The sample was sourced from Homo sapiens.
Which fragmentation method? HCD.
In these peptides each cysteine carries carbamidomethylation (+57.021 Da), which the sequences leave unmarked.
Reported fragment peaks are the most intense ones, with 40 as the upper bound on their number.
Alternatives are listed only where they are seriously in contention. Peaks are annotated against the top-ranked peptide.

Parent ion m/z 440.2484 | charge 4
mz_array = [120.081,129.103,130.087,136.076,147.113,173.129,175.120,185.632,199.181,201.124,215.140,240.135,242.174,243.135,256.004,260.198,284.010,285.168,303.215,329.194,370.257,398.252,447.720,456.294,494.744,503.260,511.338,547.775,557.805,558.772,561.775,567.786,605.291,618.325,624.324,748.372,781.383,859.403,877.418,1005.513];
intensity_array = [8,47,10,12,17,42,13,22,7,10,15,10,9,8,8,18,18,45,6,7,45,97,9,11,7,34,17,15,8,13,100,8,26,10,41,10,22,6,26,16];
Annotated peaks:
147.113,y1 +K
260.198,y2 +L
748.372,y6
877.418,y7 +E
1005.513,y8 +K
503.260,y8^2
567.786,y9^2 +E
624.324,y10^2 +L
285.168,b2 +RQ
398.252,b3 +I
511.338,b4 +I
129.103,y1-18
130.087,y1-17
859.403,y7-18
494.744,y8-17^2
558.772,y9-18^2
370.257,a3
215.140,int. LE-28
243.135,int. LE
Leading candidate: RQIILEKEETEELK
Estimated probability: 0.99
Other candidates: n/a
Formula: C76H132N20O27
Theoretical neutral mass: 1756.9571 Da
Precursor error: +4.2 ppm
Explained intensity: 56%
Source protein: X-ray repair cross-complementing protein 6 (XRCC6, P12956)
Species: Homo sapiens